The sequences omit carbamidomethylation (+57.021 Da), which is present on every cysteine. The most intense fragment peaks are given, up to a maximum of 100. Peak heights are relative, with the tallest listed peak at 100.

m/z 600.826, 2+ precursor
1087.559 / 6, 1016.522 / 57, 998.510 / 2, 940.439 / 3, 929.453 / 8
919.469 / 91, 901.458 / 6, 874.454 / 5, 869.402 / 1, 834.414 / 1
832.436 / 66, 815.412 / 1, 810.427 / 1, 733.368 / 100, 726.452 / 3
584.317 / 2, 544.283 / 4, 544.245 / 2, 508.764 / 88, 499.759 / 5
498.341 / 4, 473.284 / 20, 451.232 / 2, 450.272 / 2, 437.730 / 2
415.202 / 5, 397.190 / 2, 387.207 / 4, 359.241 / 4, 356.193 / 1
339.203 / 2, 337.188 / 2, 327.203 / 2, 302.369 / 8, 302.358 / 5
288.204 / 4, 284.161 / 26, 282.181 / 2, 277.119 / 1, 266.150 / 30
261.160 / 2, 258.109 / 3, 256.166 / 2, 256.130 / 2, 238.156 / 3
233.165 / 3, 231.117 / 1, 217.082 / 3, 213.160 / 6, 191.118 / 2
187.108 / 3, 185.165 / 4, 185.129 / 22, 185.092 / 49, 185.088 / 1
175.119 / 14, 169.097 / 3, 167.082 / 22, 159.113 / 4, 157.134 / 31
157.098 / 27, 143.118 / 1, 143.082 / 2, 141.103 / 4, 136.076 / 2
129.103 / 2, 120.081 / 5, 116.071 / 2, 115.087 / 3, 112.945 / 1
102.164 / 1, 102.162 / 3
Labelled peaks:
  175.119 y1 +R
  288.204 y2 +L
  359.241 y3 +A
  473.284 y4 +N
  733.368 y6 +ME
  832.436 y7 +V
  919.469 y8 +S
  1016.522 y9 +P
  508.764 y9(2+)
  1087.559 y10 +A
  544.283 y10(2+)
  185.129 b2 +IA
  282.181 b3 +P
  584.317 y5-H2O
  815.412 y7-NH3
  901.458 y8-H2O
  451.232 y8-H2O(2+)
  998.510 y9-H2O
  499.759 y9-H2O(2+)
  450.272 b5-H2O
  157.134 a2
  141.103 int AP-CO
  157.098 int PS-CO
  159.113 int SV-CO
  167.082 int PS-H2O
  169.097 int AP
  185.092 int PS
  187.108 int SV
  231.117 int VM
  256.130 int APS
  266.150 int PSV-H2O
  284.161 int PSV
  415.202 int PSVM
  544.245 int PSVME
Plausible peptides:
* IAPSVMENALR (confidence 0.99)
Mods: none
Formula: C51H89N15O16S
Theoretical neutral mass: 1199.6332 Da
Matched intensity: 87%
Cleavages seen: 9 of 10
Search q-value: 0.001
Order not shown by the fragments: M6-E7

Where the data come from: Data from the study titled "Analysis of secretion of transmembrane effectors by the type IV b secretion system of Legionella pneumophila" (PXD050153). Sample source (organism): Legionella pneumophila. The enzyme used for digestion was trypsin. Data were collected with HCD fragmentation on Q Exactive.